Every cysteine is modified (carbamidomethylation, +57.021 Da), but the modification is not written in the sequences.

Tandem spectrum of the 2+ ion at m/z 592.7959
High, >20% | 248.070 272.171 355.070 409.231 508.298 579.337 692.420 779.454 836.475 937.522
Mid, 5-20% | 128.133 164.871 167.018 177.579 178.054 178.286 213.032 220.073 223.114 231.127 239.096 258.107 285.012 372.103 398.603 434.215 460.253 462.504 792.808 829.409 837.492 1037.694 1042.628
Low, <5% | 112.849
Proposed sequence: SCTGSLAVHPR
Estimated confidence: 0.99
Could also be: n/a
Mods: only the fixed ones
Elemental formula: C48H81N17O16S
Monoisotopic mass: 1183.5768 Da
Share of listed intensity explained: 58%
Neutral mass: 1183.577 Da
Order not shown by the fragments: S1-C2, P10-R11
Annotated peaks: 272.171 -> y2 | 409.231 -> y3 | 508.298 -> y4 | 579.337 -> y5 | 692.420 -> y6 | 779.454 -> y7 | 836.475 -> y8 | 937.522 -> y9 | 248.070 -> b2 | 220.073 -> a2

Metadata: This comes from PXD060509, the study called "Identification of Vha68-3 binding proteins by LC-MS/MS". The sample was prepared from Drosophila melanogaster. Conditions of this sample: strain: S2 cell line; material: cells; extract: anti-HA immunoprecipitate, in-gel digest. Proteolysis: trypsin. The instrument used was Orbitrap Fusion Lumos. Processing: isotope clusters collapsed and converted to charge 1; other peaks left as measured.